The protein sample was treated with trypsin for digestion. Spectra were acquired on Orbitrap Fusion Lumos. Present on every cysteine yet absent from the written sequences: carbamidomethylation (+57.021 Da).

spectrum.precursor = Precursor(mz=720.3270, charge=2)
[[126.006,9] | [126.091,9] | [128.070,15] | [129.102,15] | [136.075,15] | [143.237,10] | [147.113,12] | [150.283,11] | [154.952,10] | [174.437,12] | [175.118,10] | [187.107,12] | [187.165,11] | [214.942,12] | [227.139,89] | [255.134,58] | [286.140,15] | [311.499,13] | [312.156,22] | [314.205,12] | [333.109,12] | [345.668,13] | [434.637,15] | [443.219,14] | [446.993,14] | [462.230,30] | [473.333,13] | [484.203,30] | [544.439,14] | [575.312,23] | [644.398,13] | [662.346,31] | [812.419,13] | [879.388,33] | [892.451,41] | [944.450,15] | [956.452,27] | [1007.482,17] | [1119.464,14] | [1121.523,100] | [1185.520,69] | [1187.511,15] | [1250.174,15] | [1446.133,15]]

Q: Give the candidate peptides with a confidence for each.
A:
1) [Delta:H(2)C(2)]-VEGGDFM[Oxidation]SITGER	good

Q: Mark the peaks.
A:
175.118,y1
462.230,y4
575.312,y5
662.346,y6
956.452,y8
1185.520,y11
126.091,b1
255.134,b2
312.156,b3
484.203,b5
892.451,y8-CH4SO
1007.482,y9-CH4SO
1121.523,y11-CH4SO
227.139,a2